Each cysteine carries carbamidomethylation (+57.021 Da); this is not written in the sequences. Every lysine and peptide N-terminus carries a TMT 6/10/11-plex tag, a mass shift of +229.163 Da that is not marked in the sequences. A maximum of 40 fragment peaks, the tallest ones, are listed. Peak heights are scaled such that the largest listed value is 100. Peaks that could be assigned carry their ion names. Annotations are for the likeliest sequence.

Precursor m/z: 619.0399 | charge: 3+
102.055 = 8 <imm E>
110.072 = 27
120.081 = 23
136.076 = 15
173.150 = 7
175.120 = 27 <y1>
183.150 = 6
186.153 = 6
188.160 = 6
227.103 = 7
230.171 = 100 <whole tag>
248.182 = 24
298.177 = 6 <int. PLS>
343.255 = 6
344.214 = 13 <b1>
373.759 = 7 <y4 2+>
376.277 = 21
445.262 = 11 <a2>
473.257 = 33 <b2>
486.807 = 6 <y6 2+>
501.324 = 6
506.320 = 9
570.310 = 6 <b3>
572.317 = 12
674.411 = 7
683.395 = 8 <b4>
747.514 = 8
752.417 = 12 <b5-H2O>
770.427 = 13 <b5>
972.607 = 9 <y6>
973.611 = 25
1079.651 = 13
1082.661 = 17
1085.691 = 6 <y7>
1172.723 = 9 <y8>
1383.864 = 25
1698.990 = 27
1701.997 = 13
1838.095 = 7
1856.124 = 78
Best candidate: NEPLSLPELTKR
Reliability: firm
Molecular formula: C77[13C]8H145N19[15N]2O24
Matched intensity: 41%
Protein match: Gem-associated protein 5 (GEMIN5, Q8TEQ6)
Location: 1426-1437
Species: Homo sapiens
Observed mass: 1854.098 Da
Residues whose order the peaks leave open: P7-E8, L9-K11

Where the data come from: The sample originates from Homo sapiens. Experimental condition: strain: iPSC line with NKX2-1 GFP and SFTPC tdTomato reporters; material: iPSC-derived alveolar epithelial type 2 cells; genotype: doxycycline-inducible KRAS G12D in AAVS1; extract: whole proteome; tmt mix: doxycycline vs vehicle. The protease here was trypsin. Measurements were performed with Q Exactive HF-X as the instrument. Note that fragments of known charge are reported as if singly charged.